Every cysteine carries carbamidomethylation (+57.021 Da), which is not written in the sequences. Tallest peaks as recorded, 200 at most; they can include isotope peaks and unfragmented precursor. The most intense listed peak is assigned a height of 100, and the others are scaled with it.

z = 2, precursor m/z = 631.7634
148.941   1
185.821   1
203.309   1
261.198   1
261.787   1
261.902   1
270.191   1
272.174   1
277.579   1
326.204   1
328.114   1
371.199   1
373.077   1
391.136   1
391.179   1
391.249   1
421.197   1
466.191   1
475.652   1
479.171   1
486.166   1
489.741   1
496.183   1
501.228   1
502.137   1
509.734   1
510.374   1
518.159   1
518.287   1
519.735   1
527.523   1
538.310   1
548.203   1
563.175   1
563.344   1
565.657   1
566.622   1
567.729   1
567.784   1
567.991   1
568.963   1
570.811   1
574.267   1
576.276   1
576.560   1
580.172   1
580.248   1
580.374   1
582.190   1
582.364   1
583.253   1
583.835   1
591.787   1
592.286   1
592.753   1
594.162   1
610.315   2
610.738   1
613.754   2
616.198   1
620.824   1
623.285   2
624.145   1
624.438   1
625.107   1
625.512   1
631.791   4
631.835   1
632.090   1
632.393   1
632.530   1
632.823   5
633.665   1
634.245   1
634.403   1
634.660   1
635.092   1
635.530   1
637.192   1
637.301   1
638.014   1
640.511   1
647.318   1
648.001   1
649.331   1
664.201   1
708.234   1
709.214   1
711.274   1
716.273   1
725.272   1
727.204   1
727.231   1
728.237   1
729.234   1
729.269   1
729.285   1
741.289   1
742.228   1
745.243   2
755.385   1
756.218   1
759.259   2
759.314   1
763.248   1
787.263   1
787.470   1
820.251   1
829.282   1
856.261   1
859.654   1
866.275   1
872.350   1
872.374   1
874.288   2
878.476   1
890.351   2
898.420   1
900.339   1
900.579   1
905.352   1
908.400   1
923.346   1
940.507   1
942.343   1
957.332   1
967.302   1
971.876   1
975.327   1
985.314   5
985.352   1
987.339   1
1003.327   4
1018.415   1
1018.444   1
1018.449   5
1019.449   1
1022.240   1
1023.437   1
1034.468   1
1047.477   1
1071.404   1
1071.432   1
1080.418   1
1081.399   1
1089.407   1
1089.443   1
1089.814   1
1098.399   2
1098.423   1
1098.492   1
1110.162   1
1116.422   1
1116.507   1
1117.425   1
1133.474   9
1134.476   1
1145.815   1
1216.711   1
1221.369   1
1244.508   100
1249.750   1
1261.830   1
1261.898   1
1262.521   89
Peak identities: 518.287 y4; 647.318 y5; 890.351 y6; 1018.449 y7; 1133.474 y8; 616.198 b4; 745.243 b5; 874.288 b6; 1003.327 b7; 872.350 y6-H2O; 727.231 b5-H2O; 985.314 b7-H2O; 1098.399 b8-H2O; 975.327 a7; 1262.521 prec; 1019.449 y7 iso1; 1134.476 y8 iso1
Proposed peptide: EDKY[+79.9663]EEEIK (90%)
Modifications: phosphorylation on Y4 | Elemental formula: C51H80N11O24P | Error: +0.6 ppm | Share of listed intensity explained: 40% | Bond coverage: 7 of 8 | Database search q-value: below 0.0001 | Observed mass: 1261.512 Da | Residues whose order the peaks leave open: I8-K9

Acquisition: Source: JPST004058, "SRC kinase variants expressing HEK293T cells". Source organism: Homo sapiens. HEK293T cells expressing GFP-fused SRC kinase domain variants were compared with GFP-only control cells. Phosphopeptides were enriched and analysed by phosphoproteomics to study the effects of the variants. Digestion of the proteins employed trypsin.